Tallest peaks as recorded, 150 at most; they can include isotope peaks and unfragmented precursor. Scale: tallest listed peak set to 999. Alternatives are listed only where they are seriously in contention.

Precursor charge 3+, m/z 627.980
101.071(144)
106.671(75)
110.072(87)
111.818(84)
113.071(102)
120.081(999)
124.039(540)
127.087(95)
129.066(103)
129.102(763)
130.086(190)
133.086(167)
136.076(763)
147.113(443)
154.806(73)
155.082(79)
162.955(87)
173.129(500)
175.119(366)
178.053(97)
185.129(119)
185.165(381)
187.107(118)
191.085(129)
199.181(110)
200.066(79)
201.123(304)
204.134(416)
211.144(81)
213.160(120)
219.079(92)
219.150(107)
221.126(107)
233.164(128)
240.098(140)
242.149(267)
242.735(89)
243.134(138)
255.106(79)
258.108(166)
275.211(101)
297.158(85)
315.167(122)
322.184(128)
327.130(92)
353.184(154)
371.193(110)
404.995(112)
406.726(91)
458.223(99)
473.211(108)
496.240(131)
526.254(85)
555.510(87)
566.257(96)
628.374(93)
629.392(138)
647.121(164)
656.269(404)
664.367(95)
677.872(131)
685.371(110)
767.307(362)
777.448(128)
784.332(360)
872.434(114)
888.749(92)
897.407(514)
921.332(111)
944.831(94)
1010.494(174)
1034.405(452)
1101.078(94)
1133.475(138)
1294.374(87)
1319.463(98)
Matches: {"SLEQLSDVILQC[Carbamidomethyl]YEGK": "99%"}
PTMs: carbamidomethylation on C12
Intensity explained: 43%
Backbone bonds with an ion: 9 of 15
Order taken from the database: S1-L2, E3-Q4, L5-V8, Y13-E14
What each peak is: 147.113 y1; 204.134 y2; 496.240 y4; 656.269 y5; 784.332 y6; 897.407 y7; 1010.494 y8; 201.123 b2; 458.223 b4; 872.434 b8; 129.102 y1-H2O; 130.086 y1-NH3; 187.107 y2-NH3; 315.167 y3-H2O; 767.307 y6-NH3; 173.129 a2; 353.184 int LEQ-H2O; 371.193 int LEQ; 101.071 imm Q; 136.076 imm Y

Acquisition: Sample source (organism): Homo sapiens. The sample: material: purified centrosomes; extract: centrosome fraction; method: nanoLC-MS/MS, Q Exactive. The sample was digested using trypsin. Fragmentation was done with HCD.